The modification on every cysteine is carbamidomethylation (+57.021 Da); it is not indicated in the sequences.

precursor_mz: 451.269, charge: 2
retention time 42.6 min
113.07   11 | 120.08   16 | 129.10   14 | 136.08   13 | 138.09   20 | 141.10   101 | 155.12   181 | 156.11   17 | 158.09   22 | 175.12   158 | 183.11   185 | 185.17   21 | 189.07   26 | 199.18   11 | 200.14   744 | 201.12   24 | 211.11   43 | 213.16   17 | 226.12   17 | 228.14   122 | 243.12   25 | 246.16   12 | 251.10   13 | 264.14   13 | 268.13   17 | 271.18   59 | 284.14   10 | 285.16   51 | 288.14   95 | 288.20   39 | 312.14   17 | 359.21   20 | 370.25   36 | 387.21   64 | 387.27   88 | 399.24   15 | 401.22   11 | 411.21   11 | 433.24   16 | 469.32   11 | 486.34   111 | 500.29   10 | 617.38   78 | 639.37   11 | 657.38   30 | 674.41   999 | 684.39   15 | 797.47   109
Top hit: NIGMVVIR
Reliability: confident
Modifications: none; Elemental formula: C39H72N12O10S; Matched intensity: 76%; Cleavages seen: 6 of 7; From protein: Small nuclear ribonucleoprotein G (SNRPG, P62308); Residues: 56-63; Neutral mass: 900.523 Da; Residues the ladder does not order: N1-I2
Fragment ions: 674.41 = y6; 200.14 = a2; 175.12 = y1; 228.14 = b2; 486.34 = y4; 288.14 = internal GMV; 387.27 = y3; 617.38 = y5; 387.21 = internal GMVV; 271.18 = y2-NH3; 285.16 = b3; 211.11 = b2-NH3; 288.20 = y2; 370.25 = y3-NH3; 657.38 = y6-NH3; 189.07 = internal GM; 158.09 = y1-NH3; 185.17 = internal VI-CO; 268.13 = b3-NH3; 213.16 = internal VI; 401.22 = internal IGMV; 469.32 = y4-NH3

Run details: Material from Homo sapiens was analysed. Frag. method: HCD.